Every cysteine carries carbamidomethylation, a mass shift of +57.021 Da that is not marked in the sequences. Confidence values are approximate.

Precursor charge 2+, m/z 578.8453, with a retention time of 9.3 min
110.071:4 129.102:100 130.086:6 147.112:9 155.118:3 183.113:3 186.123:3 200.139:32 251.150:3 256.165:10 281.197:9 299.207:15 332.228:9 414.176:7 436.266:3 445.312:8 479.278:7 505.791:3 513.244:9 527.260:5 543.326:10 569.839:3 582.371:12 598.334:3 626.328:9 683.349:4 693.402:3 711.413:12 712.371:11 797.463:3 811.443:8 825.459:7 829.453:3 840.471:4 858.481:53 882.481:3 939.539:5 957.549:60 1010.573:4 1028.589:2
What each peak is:
147.112	y1+
332.228	y3+
445.312	y4+
582.371	y5+
711.413	y6+
858.481	y7+
957.549	y8+
479.278	y8++
543.326	y9++
200.139	b2+
299.207	b3+
712.371	b6+
825.459	b7+
882.481	b8+
1010.573	b9+
505.791	b9++
129.102	y1-H2O+
130.086	y1-NH3+
693.402	y6-H2O+
840.471	y7-H2O+
939.539	y8-H2O+
183.113	b2-NH3+
281.197	b3-H2O+
797.463	a7+
569.839	parent-H2O++
186.123	internal GK
251.150	internal HI
414.176	internal FEH
436.266	internal HIGK
513.244	internal VFEH
527.260	internal FEHI
110.071	imm(H)
Assignment: AKVFEHIGKK 0.99
Modifications: none; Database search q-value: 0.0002; From protein: Catalase (CAT, P04040); Precursor neutral mass: 1155.676 Da

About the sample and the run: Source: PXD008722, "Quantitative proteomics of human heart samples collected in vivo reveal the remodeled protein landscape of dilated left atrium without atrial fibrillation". This sample is of Homo sapiens origin. The digest was prepared with trypsin. Instrument: Q Exactive, HCD.